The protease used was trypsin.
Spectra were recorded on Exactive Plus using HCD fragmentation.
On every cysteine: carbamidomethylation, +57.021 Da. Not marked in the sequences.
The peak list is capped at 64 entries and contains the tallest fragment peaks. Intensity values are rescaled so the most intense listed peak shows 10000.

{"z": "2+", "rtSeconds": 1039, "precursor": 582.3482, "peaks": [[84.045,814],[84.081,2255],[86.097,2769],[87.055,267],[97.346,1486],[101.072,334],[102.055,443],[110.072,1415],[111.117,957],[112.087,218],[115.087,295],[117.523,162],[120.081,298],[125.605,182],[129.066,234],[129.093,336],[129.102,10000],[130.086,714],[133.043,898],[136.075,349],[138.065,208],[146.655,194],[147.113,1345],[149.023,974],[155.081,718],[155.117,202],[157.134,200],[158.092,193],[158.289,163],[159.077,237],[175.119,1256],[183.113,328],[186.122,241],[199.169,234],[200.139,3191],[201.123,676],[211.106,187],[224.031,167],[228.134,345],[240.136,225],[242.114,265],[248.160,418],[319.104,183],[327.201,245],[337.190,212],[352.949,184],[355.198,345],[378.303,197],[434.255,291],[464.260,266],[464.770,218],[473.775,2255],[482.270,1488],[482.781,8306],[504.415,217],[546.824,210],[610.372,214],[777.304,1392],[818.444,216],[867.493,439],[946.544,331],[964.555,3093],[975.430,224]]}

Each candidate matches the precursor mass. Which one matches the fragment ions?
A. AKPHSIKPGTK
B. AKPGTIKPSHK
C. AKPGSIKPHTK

Select C (AKPGSIKPHTK).

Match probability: 0.99
Annotation:
| m/z | ion |
|---|---|
| 147.113 | y1 |
| 248.160 | y2 |
| 482.270 | y4 |
| 610.372 | y5 |
| 867.493 | y8 |
| 434.255 | y8^2 |
| 964.555 | y9 |
| 482.781 | y9^2 |
| 546.824 | y10^2 |
| 200.139 | b2 |
| 129.102 | y1-H2O |
| 130.086 | y1-NH3 |
| 464.260 | y4-H2O |
| 946.544 | y9-H2O |
| 473.775 | y9-H2O^2 |
| 183.113 | b2-NH3 |
| 337.190 | b4-NH3 |
| 155.081 | int PG |
| 201.123 | int SI |
| 242.114 | int PGS |
| 355.198 | int PGSI |
| 84.081 | K-NH3 immonium |
| 86.097 | L/I immonium |
| 110.072 | H immonium |